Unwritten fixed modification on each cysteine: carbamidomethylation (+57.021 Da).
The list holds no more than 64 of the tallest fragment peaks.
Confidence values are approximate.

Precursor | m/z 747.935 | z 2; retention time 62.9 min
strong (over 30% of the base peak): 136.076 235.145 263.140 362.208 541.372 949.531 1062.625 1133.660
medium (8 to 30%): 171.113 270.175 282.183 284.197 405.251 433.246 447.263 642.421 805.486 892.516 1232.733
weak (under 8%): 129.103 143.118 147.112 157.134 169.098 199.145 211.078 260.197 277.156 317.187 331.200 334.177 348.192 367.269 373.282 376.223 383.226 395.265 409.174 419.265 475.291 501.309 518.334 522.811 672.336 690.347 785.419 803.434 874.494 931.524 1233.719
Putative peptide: YVVALGSYTPALIK
Certainty: 0.99
Chemical formula: C72H115N15O19
Share of listed intensity explained: 85%
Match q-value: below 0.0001
Residues whose order the peaks leave open: Y1-V2, P10-A11
Peak identities: y9 949.531, b2 263.140, a2 235.145, y5 541.372, imm. Y 136.076, b3 362.208, y11 1133.660, y10 1062.625, b4 433.246, y12 1232.733, y8 892.516, y6 642.421, int. PAL 282.183, int. VA 171.113, y7 805.486, a4 405.251, int. VAL 284.197, int. PALI 395.265, y9-H2O 931.524, y1 147.112, int. VA-CO 143.118, y3 373.282, int. PA 169.098, int. VV 199.145, y2 260.197, y10-H2O++ 522.811, y1-H2O 129.103, int. GSYT 409.174

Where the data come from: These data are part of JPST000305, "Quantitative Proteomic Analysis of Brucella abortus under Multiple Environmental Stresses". In terms of species, the sample is from Brucella abortus. The sample: strain: 104-M; material: cells. The peptides result from digestion with trypsin. MS used: Q Exactive.